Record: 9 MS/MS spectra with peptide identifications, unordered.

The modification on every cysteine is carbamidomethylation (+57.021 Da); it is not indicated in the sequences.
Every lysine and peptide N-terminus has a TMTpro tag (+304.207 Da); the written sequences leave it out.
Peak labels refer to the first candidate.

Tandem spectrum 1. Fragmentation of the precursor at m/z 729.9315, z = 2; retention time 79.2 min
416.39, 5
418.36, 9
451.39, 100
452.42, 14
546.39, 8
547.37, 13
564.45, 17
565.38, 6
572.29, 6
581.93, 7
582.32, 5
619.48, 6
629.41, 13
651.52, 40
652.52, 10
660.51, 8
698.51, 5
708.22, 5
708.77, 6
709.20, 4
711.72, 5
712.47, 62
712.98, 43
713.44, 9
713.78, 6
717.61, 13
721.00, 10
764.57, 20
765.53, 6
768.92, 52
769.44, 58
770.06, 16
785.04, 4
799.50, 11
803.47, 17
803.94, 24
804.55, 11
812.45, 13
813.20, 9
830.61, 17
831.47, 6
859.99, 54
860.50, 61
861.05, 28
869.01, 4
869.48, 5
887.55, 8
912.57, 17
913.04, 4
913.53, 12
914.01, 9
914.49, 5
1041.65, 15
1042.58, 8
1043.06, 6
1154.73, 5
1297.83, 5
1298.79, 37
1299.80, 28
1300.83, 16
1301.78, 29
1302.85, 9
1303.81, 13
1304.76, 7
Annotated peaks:
* 572.29 = y6
* 629.41 = y7
* 799.50 = y9
* 912.57 = y10
* 547.37 = b2
* 660.51 = b3
* 717.61 = b4
* 830.61 = b5
* 887.55 = b6
* 418.36 = b1 or y4
* 1041.65 = y11 or b8
* 721.00 = parent-H2O²⁺
* 831.47 = b5+i
Possible sequences:
1) LELGIGPGAATR - 90%
Mods: only the fixed ones; Share of listed intensity explained: 13%; Bond coverage: 5 of 11; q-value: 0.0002; Protein's organism: Homo sapiens; Observed mass: 1457.848 Da; Stretches of unproven order: L1-E2, P7-R12

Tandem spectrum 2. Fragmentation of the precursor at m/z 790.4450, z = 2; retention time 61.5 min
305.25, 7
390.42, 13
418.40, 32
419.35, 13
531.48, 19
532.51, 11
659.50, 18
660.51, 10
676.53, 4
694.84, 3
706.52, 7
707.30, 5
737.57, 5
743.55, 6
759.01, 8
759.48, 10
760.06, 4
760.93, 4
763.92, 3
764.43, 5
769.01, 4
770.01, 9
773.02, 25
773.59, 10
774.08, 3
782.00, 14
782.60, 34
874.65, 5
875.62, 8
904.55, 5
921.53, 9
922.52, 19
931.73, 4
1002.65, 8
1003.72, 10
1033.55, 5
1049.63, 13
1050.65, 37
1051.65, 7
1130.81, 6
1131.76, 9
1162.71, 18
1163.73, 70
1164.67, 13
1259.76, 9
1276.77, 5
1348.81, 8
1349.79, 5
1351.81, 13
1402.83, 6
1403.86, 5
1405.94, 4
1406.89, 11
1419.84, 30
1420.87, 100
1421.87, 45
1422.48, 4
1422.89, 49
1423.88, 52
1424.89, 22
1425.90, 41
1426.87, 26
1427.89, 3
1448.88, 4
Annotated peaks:
* 706.52 = y6
* 921.53 = y8
* 1049.63 = y9
* 1162.71 = y10
* 418.40 = b1
* 531.48 = b2
* 659.50 = b3
* 874.65 = b5
* 931.73 = b6
* 1002.65 = b7
* 1130.81 = b8
* 1405.94 = b10
* 305.25 = y2-NH3
* 904.55 = y8-NH3
* 390.42 = a1
* 419.35 = b1+i
* 660.51 = b3+i
Possible sequences:
1) LLQQSGAQQFR - 99%
Mods: only the fixed ones; Share of listed intensity explained: 20%; Bond coverage: 8 of 10; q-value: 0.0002; Protein's organism: Homo sapiens; Observed mass: 1578.875 Da; Stretches of unproven order: Q4-S5, Q9-F10

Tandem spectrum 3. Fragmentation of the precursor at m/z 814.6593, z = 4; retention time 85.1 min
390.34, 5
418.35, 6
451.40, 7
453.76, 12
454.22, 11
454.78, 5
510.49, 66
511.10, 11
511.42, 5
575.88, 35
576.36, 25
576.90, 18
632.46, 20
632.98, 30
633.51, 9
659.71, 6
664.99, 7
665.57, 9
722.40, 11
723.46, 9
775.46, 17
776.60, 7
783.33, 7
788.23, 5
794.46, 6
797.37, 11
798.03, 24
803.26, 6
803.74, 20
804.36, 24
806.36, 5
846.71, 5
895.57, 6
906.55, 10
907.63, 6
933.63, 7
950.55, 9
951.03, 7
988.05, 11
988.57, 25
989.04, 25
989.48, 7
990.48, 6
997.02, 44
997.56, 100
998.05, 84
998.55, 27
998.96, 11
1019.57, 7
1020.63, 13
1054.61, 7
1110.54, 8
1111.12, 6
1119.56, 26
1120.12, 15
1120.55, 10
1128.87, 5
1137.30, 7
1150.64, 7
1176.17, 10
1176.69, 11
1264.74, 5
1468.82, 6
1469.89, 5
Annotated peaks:
* 722.40 = y6
* 997.02 = y18²⁺
* 418.35 = b1
* 775.46 = b4
* 906.55 = b5
* 453.76 = b5²⁺
* 1019.57 = b6
* 510.49 = b6²⁺
* 1150.64 = b7
* 575.88 = b7²⁺
* 804.36 = y7-NH3
* 988.05 = y18-H2O²⁺
* 776.60 = b4+i
* 907.63 = b5+i
Possible sequences:
1) LENNMLMLPSVRPQDAGTYVCTATNR - 90%
Mods: only the fixed ones; Share of listed intensity explained: 27%; Bond coverage: 7 of 25; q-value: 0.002; Protein's organism: Homo sapiens; Observed mass: 3254.608 Da; Stretches of unproven order: E2-N4, P9-V20, C21-R26

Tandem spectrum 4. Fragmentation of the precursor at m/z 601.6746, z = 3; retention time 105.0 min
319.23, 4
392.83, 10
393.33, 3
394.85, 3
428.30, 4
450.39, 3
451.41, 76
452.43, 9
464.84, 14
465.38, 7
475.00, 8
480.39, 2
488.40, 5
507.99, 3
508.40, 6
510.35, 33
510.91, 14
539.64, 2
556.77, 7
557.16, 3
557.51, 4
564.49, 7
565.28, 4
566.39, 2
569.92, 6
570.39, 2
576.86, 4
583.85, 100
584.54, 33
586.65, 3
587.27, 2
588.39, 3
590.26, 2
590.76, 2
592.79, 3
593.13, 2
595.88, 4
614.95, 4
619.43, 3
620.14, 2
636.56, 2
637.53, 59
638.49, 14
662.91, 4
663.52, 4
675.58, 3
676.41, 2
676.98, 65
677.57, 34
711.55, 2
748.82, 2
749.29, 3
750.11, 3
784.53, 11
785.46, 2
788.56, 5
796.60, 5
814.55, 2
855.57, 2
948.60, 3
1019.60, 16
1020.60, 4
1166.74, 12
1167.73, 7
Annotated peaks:
* 451.41 = y1
* 637.53 = y2
* 319.23 = y2²⁺
* 784.53 = y3
* 392.83 = y3²⁺
* 855.57 = y4
* 428.30 = y4²⁺
* 508.40 = y5²⁺
* 675.58 = b3
* 788.56 = b4
* 394.85 = b4²⁺
* 948.60 = b5
* 1019.60 = b6
* 510.35 = b6²⁺
* 1166.74 = b7
* 583.85 = b7²⁺
* 676.98 = b8²⁺
* 619.43 = y2-H2O
* 452.43 = y1+i
* 638.49 = y2+i
* 785.46 = y3+i
* 1020.60 = b6+i
* 1167.73 = b7+i
Possible sequences:
1) QELLCAFWK - 99%
Mods: only the fixed ones; Share of listed intensity explained: 66%; Bond coverage: 6 of 8; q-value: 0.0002; Protein's organism: Homo sapiens; Observed mass: 1802.002 Da; Stretches of unproven order: Q1-L3

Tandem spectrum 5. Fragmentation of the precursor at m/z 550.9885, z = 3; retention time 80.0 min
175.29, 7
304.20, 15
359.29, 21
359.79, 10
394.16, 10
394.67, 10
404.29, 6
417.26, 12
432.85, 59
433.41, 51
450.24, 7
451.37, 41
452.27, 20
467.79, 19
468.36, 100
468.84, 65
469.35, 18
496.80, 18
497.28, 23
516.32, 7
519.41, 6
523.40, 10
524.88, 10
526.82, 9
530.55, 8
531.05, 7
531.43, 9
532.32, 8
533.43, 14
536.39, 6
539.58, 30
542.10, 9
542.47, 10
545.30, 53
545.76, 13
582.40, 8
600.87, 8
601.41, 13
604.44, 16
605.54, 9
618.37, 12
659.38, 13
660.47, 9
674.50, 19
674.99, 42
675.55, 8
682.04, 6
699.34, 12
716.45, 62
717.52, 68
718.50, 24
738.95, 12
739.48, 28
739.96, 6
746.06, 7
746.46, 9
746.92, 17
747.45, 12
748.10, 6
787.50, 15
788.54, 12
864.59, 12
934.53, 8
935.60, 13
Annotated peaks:
* 175.29 = y1
* 304.20 = y2
* 417.26 = y3
* 531.43 = y4
* 659.38 = y5
* 716.45 = y6
* 787.50 = y7
* 394.16 = y7²⁺
* 934.53 = y8
* 467.79 = y8²⁺
* 404.29 = b1
* 604.44 = b3
* 717.52 = b4
* 864.59 = b5
* 432.85 = b5²⁺
* 935.60 = b6
* 496.80 = b7²⁺
* 674.50 = b10²⁺
* 738.95 = b11²⁺
* 545.30 = parent-H2O³⁺
* 718.50 = b4+i
Possible sequences:
1) VTVLFAGQNIER - 99%
Mods: only the fixed ones; Share of listed intensity explained: 39%; Bond coverage: 10 of 11; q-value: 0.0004; Protein's organism: Homo sapiens; Observed mass: 1649.944 Da; Stretches of unproven order: T2-V3

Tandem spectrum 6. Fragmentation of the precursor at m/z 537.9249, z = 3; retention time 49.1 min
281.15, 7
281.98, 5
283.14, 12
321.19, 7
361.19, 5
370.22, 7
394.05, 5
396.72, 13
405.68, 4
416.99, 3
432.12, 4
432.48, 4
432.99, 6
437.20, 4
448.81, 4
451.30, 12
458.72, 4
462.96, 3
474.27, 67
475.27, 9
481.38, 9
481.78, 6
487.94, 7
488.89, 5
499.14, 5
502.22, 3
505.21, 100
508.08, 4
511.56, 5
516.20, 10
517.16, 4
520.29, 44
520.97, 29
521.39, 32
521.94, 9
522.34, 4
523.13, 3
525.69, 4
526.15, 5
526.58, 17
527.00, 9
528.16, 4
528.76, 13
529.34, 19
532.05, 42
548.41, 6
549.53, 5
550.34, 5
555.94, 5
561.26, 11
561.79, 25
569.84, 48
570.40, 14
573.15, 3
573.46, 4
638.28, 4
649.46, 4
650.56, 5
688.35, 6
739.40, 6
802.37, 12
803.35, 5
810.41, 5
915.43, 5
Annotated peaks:
* 474.27 = y4
* 573.15 = y5
* 688.35 = y6
* 802.37 = y7
* 437.20 = y8²⁺
* 638.28 = b3
* 739.40 = b4
* 810.41 = b5
* 520.29 = b7²⁺
* 569.84 = b8²⁺
* 532.05 = parent-H2O³⁺
* 475.27 = y4+i
* 803.35 = y7+i
Possible sequences:
1) M(+15.99)DATANDVPSDR - 99%
Mods: oxidation on M1; Share of listed intensity explained: 34%; Bond coverage: 6 of 11; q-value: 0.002; Protein's organism: Homo sapiens; Observed mass: 1610.753 Da; Stretches of unproven order: M1-A3, P9-R12

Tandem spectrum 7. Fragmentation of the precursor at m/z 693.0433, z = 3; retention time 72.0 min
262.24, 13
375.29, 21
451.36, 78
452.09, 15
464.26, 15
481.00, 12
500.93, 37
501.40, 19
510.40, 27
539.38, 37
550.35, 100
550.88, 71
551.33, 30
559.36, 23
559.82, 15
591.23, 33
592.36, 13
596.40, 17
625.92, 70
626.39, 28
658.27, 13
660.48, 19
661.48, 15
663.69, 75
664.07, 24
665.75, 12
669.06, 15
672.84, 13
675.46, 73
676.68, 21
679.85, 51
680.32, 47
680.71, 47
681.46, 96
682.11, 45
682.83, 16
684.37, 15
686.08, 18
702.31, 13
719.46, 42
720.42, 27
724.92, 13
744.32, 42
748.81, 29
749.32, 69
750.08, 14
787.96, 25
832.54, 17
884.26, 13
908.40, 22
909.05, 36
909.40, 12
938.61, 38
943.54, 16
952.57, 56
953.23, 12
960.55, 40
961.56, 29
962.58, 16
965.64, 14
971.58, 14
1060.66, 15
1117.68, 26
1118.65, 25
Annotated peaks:
* 262.24 = y2
* 375.29 = y3
* 591.23 = y5
* 719.46 = y6
* 832.54 = y7
* 960.55 = y8
* 481.00 = y8²⁺
* 660.48 = b3
* 1117.68 = b7
* 559.36 = b7²⁺
* 679.85 = b9²⁺
* 744.32 = b10²⁺
* 908.40 = b13²⁺
* 702.31 = y6-NH3
* 550.35 = b7-H2O²⁺
* 592.36 = y5+i
* 961.56 = y8+i
Possible sequences:
1) NLQEQTVQLQSELSR - 90%
Mods: only the fixed ones; Share of listed intensity explained: 26%; Bond coverage: 7 of 14; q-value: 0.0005; Protein's organism: Homo sapiens; Observed mass: 2076.108 Da; Stretches of unproven order: N1-Q3, E4-V7, S11-E12, S14-R15

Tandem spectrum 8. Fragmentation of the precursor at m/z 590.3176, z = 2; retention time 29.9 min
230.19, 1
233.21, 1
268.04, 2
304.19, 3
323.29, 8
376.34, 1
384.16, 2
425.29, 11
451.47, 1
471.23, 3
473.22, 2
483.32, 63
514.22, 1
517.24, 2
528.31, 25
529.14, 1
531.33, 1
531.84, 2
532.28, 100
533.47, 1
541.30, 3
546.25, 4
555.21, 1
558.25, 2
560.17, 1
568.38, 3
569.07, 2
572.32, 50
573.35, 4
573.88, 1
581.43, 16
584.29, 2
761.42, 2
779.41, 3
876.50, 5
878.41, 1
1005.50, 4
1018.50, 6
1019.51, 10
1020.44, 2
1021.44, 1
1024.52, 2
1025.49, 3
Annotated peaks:
* 304.19 = y2
* 779.41 = b6
* 876.50 = b7
* 1005.50 = b8
* 471.23 = y4-NH3
* 558.25 = y5-NH3
* 581.43 = parent-H2O²⁺
Possible sequences:
1) AAASSSPER - 90%
Mods: only the fixed ones; Share of listed intensity explained: 10%; Bond coverage: 3 of 8; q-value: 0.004; Protein's organism: Homo sapiens; Observed mass: 1178.621 Da; Stretches of unproven order: A1-S6

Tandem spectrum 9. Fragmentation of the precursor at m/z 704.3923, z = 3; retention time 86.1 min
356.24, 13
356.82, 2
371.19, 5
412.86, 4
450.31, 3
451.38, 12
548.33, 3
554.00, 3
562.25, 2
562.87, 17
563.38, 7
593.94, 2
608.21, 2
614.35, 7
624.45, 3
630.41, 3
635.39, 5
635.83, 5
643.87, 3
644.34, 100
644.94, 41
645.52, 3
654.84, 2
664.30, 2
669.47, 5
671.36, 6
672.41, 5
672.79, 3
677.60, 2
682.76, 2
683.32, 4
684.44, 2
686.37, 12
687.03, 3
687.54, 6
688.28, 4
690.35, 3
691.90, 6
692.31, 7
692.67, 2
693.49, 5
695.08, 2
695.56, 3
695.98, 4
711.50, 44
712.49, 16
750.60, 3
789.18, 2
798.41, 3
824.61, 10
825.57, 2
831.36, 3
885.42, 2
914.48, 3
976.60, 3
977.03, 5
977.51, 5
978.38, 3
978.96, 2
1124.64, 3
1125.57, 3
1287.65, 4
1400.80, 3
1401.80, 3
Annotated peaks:
* 451.38 = y1
* 614.35 = y2
* 711.50 = y3
* 356.24 = y3²⁺
* 824.61 = y4
* 671.36 = b4
* 914.48 = b7
* 1124.64 = b9
* 562.87 = b9²⁺
* 1287.65 = b10
* 644.34 = b10²⁺
* 1400.80 = b11
* 712.49 = y3+i
* 825.57 = y4+i
* 1401.80 = b11+i
Possible sequences:
1) GPPDADGPLYLPYK - 99%
Mods: only the fixed ones; Share of listed intensity explained: 53%; Bond coverage: 7 of 13; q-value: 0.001; Protein's organism: Homo sapiens; Observed mass: 2110.155 Da; Stretches of unproven order: G1-D4, A5-G7, P8-L9

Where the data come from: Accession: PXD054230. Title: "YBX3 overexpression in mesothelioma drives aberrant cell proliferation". The sample is from Homo sapiens. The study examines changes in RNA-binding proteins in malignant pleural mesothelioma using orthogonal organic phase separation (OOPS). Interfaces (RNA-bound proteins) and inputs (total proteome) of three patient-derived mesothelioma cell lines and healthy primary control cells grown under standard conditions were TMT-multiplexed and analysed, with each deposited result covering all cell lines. Sample details: material: cultured cells; extract: OOPS interface (RNA-bound proteins); mixed conditions: mesothelioma patient-derived cell lines 7T, 8T, 13T and healthy primary control cells. The sample was digested using trypsin. Spectra were recorded on Orbitrap Fusion Lumos using CID fragmentation. Fragment m/z values are accurate only to about 0.5.